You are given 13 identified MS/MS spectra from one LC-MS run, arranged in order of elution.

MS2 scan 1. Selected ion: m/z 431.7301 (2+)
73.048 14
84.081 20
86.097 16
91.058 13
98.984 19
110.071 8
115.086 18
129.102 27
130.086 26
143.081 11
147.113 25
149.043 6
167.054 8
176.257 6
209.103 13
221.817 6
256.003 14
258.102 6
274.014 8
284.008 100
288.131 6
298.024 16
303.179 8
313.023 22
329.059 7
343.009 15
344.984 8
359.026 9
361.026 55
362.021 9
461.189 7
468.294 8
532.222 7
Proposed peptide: AADHHAIK (very high, 98%)
Modified residues: none; Calculated mass: 861.4457 Da; Mass error: -0.1 ppm; Bonds covered: 5 of 7; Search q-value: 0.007
Peak assignments: 129.102: y1-H2O | 130.086: y1-NH3 | 147.113: y1 | 84.081: K-NH3 immonium | 115.086: a2 | 86.097: L/I immonium | 143.081: b2 | 110.071: H immonium | 303.179: y5++ | 468.294: y4 | 532.222: b5 | 461.189: internal ADHH

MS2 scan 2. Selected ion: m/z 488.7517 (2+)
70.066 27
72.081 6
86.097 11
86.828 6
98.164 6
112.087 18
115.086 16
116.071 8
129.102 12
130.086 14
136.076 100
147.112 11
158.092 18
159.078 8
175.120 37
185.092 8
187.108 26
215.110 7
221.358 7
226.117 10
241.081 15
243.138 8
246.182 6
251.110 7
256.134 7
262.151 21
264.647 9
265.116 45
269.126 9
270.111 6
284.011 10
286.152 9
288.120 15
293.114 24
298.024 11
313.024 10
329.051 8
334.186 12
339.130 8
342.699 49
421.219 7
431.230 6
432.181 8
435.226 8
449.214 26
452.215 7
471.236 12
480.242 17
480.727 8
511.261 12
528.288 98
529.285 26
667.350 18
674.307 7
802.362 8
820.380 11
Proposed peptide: YERPQAGR (high, 95%)
Modified residues: none; Calculated mass: 975.4886 Da; Mass error: +0.2 ppm; Bonds covered: 4 of 7; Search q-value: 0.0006
Peak assignments: 136.076: Y immonium | 528.288: y5 | 342.699: y6++ | 265.116: a2 | 175.120: y1 | 70.066: P immonium | 449.214: b3 | 293.114: b2 | 158.092: y1-NH3 | 112.087: R-NH3 immonium | 480.242: precursor-NH3++ | 334.186: y6-NH3++ | 511.261: y5-NH3 | 226.117: internal PQ | 286.152: y3-NH3 | 264.647: y5++ | 432.181: b3-NH3 | 421.219: a3 | 256.134: y5-NH3++ | 215.110: y2-NH3 | 431.230: y4

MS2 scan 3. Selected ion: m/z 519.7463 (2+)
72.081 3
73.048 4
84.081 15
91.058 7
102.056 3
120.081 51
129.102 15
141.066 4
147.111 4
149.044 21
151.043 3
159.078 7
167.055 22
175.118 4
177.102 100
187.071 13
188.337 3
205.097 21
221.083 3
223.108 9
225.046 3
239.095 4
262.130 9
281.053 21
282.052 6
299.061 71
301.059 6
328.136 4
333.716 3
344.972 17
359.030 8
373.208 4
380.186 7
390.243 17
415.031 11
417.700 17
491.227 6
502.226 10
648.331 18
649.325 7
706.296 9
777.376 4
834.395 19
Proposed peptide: GFGEEESRK (very high, 99%)
Modified residues: none; Calculated mass: 1037.4778 Da; Mass error: +0.2 ppm; Bonds covered: 6 of 8; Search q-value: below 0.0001
Peak assignments: 177.102: a2 | 120.081: F immonium | 205.097: b2 | 834.395: y7 | 648.331: y5 | 390.243: y3 | 417.700: y7++ | 84.081: K-NH3 immonium | 129.102: y1-H2O | 187.071: internal GE | 502.226: internal EESR | 380.186: y6-H2O++ | 159.078: internal GE-CO | 491.227: y8++ | 777.376: y6 | 147.111: y1 | 102.056: E immonium

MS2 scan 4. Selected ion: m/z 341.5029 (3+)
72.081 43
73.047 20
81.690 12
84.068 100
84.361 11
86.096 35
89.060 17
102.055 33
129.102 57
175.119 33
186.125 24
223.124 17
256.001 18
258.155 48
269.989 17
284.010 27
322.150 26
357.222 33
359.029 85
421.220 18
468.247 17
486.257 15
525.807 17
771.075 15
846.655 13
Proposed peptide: GKTDAEVM(ox)R (very high, 99%)
Modified residues: oxidation on M8; Calculated mass: 1021.4862 Da; Mass error: +0.6 ppm; Bonds covered: 4 of 8; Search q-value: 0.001
Peak assignments: 258.155: y2-CH4SO | 72.081: V immonium | 357.222: y3-CH4SO | 175.119: y1 | 102.055: E immonium | 322.150: y2 | 186.125: b2 | 421.220: y3

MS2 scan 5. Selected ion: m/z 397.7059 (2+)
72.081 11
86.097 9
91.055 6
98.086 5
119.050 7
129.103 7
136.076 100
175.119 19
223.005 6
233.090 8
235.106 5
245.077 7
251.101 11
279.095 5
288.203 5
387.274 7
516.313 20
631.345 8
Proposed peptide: YDQLAGK (high, 85%)
Modified residues: none; Calculated mass: 793.3970 Da; Mass error: +0.3 ppm; Bonds covered: 2 of 6; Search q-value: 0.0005
Peak assignments: 136.076: Y immonium | 516.313: y5 | 251.101: a2 | 86.097: L/I immonium | 631.345: y6 | 129.103: y1-H2O | 279.095: b2

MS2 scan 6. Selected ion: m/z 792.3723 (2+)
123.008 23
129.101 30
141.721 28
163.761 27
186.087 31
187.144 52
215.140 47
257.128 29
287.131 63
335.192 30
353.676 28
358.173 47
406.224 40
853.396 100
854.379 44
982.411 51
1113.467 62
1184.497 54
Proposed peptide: ITGQAMEGGGFEATSK (high, 90%)
Modified residues: none; Calculated mass: 1582.7297 Da; Mass error: +0.2 ppm; Bonds covered: 6 of 15; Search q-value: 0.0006
Peak assignments: 853.396: y9 | 287.131: internal TGQ | 1113.467: y11 | 1184.497: y12 | 187.144: a2 | 215.140: b2 | 406.224: y4 | 186.087: internal GQ | 129.101: y1-H2O | 335.192: y3

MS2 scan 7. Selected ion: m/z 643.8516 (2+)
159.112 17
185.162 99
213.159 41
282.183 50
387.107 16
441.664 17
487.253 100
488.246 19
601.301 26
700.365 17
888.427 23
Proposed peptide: VISVTSVNPGEGK (high, 90%)
Modified residues: none; Calculated mass: 1285.6878 Da; Mass error: +0.7 ppm; Bonds covered: 5 of 12; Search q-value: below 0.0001
Peak assignments: 487.253: y5 | 185.162: a2 | 282.183: b3-H2O | 213.159: b2 | 601.301: y6 | 888.427: y9 | 700.365: y7

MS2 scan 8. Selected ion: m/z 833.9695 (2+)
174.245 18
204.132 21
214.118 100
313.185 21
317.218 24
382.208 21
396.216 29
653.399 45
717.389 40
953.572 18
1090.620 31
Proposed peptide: VNVSLHTAKPGM(ox)VIGK (high, 90%)
Modified residues: oxidation on M12; Calculated mass: 1665.9236 Da; Mass error: +0.5 ppm; Bonds covered: 5 of 15; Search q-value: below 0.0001
Peak assignments: 214.118: b2 | 653.399: y7-CH4SO | 717.389: y7 | 317.218: y3 | 204.132: y2 | 382.208: b4-H2O | 313.185: b3 | 953.572: y10-CH4SO

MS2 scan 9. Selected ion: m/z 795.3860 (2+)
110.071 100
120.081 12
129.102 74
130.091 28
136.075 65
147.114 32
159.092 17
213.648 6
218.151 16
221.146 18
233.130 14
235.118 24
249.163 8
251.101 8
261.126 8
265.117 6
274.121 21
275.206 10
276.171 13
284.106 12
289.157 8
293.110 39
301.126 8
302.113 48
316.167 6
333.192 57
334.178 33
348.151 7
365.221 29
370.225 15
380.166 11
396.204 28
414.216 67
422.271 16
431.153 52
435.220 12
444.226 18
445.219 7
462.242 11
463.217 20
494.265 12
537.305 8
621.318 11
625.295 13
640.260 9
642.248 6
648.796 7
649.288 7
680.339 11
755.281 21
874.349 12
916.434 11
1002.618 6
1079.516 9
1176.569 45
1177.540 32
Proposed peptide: LYHPYSYEDFKK (very high, 99%)
Modified residues: none; Calculated mass: 1588.7562 Da; Mass error: +0.8 ppm; Bonds covered: 7 of 11; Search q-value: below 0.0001
Peak assignments: 110.071: H immonium | 129.102: y1-H2O | 414.216: b3 | 136.075: Y immonium | 1176.569: y9 | 147.114: y1 | 396.204: b3-H2O | 422.271: y3 | 120.081: F immonium | 916.434: y7 | 275.206: y2 | 640.260: internal PYSYE | 1079.516: y8 | 537.305: y4 | 249.163: a2 | 648.796: y10-NH3++ | 649.288: b10-H2O++

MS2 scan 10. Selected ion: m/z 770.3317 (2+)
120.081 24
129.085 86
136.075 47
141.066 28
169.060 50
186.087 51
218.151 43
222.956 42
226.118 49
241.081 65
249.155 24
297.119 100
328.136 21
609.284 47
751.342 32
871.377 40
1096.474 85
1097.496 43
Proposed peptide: EGQEPQFDFDEAK (high, 90%)
Modified residues: none; Calculated mass: 1538.6525 Da; Mass error: -2.4 ppm; Bonds covered: 4 of 12; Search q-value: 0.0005
Peak assignments: 297.119: b3-H2O | 1096.474: y9 | 186.087: internal GQ | 169.060: b2-H2O | 226.118: internal PQ | 609.284: y5 | 218.151: y2 | 871.377: y7 | 120.081: F immonium

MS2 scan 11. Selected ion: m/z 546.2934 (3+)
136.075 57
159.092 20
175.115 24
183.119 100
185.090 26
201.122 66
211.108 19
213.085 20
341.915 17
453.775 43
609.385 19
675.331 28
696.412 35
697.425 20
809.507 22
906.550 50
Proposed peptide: EVETTGNPLSHAILR (high, 90%)
Modified residues: none; Calculated mass: 1635.8580 Da; Mass error: +0.2 ppm; Bonds covered: 5 of 14; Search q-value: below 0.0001
Peak assignments: 201.122: a2 | 906.550: y8 | 453.775: y8++ | 696.412: y6 | 675.331: b13++ | 809.507: y7 | 609.385: y5 | 211.108: b2-H2O

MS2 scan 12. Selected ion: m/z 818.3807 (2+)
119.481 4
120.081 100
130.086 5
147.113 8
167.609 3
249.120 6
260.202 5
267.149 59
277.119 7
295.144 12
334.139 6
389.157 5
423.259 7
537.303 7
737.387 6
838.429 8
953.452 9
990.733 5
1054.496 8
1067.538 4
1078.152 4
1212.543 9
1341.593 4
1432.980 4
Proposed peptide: FFEGTTDTAENYIK (very high, 99%)
Modified residues: none; Calculated mass: 1634.7464 Da; Mass error: +0.3 ppm; Bonds covered: 9 of 13; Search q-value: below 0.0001
Peak assignments: 120.081: F immonium | 267.149: a2 | 295.144: b2 | 953.452: y8 | 147.113: y1 | 1054.496: y9 | 838.429: y7 | 277.119: internal FE | 537.303: y4 | 423.259: y3 | 334.139: internal FEG | 737.387: y6 | 260.202: y2 | 130.086: y1-NH3 | 1341.593: y12

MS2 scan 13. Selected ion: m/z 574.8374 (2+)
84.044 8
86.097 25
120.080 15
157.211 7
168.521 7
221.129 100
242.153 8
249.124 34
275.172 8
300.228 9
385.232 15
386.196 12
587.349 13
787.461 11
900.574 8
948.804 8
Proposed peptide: TFLSLAIQQK (high, 90%)
Modified residues: none; Calculated mass: 1147.6601 Da; Mass error: +0.1 ppm; Bonds covered: 4 of 9; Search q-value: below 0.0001
Peak assignments: 221.129: a2 | 249.124: b2 | 86.097: L/I immonium | 120.080: F immonium | 385.232: y7-H2O++ | 587.349: y5 | 386.196: y3-NH3 | 787.461: y7 | 84.044: Q-NH3 immonium | 275.172: y2

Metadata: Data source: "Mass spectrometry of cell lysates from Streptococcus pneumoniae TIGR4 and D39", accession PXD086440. The study covers Streptococcus pneumoniae TIGR4 and Streptococcus pneumoniae D39. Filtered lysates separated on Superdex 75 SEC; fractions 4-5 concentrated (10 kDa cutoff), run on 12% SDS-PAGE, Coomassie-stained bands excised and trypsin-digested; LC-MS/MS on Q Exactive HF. Proteolysis was carried out with trypsin. Measurements were performed with Q Exactive HF as the instrument.